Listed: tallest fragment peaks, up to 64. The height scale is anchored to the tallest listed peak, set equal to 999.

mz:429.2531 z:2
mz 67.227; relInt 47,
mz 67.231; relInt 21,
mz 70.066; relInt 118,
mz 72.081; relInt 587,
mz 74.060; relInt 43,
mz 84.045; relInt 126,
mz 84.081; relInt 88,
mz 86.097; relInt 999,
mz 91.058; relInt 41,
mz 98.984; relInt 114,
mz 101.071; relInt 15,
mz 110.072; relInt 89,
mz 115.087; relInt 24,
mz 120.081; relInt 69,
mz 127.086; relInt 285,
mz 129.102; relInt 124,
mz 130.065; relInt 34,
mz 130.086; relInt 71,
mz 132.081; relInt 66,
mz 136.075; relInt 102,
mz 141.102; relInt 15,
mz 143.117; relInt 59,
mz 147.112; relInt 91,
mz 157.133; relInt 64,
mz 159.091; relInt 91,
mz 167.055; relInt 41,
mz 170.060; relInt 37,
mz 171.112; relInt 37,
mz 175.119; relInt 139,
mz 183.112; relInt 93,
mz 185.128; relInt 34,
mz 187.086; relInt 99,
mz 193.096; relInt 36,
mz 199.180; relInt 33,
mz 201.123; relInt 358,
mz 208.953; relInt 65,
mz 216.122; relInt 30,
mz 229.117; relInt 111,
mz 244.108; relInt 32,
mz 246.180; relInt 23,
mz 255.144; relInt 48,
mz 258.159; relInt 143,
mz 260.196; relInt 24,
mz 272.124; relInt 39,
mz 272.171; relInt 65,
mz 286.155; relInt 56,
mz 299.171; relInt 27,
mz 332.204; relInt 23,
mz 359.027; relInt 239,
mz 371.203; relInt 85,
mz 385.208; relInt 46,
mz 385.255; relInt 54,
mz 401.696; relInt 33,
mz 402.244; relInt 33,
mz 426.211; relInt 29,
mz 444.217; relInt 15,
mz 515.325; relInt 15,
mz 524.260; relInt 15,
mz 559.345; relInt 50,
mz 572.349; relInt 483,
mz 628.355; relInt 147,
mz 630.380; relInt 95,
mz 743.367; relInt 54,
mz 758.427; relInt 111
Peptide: VWGIQVR
Reliability: 0.98
Modified residues: none
Theoretical neutral mass: 856.4919 Da
Precursor mass error: -0.3 ppm
Bonds covered: 5 of 6
Protein match: Beta'-coat protein (TGGT1_235020, S7UVW7)
Protein positions: 170-176
Ions assigned: {"86.10": "immonium L/I", "72.08": "immonium V", "572.35": "y_5+", "258.16": "a_2+", "175.12": "y_1+", "84.05": "immonium Q-NH3", "758.43": "y_6+", "159.09": "immonium W", "371.20": "y_6-NH3++", "143.12": "internal-GI-CO", "286.16": "b_2+", "171.11": "internal-GI", "402.24": "y_3+", "244.11": "internal-WG", "299.17": "internal-GIQ", "101.07": "immonium Q", "515.33": "y_4+"}

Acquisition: In terms of species, the sample is from Toxoplasma gondii GT1. RON4 immunoprecipitate run into SDS-PAGE gel, in-gel trypsin digestion, nanoLC (Easy nLC 1000, C18) on Q Exactive Plus Orbitrap. Cleavage enzyme: trypsin. MS instrument: Q Exactive Plus.